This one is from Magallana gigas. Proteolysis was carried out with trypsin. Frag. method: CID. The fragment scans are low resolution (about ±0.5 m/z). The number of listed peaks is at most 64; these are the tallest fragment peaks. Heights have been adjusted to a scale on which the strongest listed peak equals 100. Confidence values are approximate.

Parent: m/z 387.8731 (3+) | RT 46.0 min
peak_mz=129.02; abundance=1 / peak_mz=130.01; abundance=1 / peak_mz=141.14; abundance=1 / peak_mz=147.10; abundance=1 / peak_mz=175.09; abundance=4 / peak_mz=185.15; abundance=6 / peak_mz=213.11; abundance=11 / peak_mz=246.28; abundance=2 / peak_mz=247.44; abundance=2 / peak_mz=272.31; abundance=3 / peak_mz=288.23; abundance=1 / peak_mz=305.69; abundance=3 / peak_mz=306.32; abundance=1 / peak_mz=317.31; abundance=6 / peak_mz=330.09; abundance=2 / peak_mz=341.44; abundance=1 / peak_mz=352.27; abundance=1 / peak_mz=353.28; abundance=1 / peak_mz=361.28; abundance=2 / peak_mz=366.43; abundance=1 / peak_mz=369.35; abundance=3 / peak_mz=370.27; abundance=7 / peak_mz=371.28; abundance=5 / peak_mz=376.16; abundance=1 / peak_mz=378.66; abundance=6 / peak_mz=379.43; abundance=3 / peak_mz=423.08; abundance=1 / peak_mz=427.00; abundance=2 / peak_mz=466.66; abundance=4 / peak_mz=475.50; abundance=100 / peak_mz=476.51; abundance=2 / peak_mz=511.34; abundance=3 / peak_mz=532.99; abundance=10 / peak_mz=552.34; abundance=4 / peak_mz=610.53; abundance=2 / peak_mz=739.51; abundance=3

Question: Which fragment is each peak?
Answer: 175.09 (y1 +R), 511.34 (y4 +QHA), 610.53 (y5 +V), 305.69 (y5^2), 739.51 (y6 +E), 370.27 (y6^2), 427.00 (y7^2 +L), 475.50 (y8^2 +P), 532.99 (y9^2 +D), 213.11 (b2 +PD), 552.34 (b5 +PLE), 361.28 (y6-18^2), 185.15 (a2)

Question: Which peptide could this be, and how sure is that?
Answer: PDPLEVQHAR
P(correct): 99%
Not ruled out: none in contention

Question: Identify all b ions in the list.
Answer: b2 and b5.

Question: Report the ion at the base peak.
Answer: The signal at m/z 475.50 corresponds to y8^2, namely the last 8 residues (PLEVQHAR), charge 2+.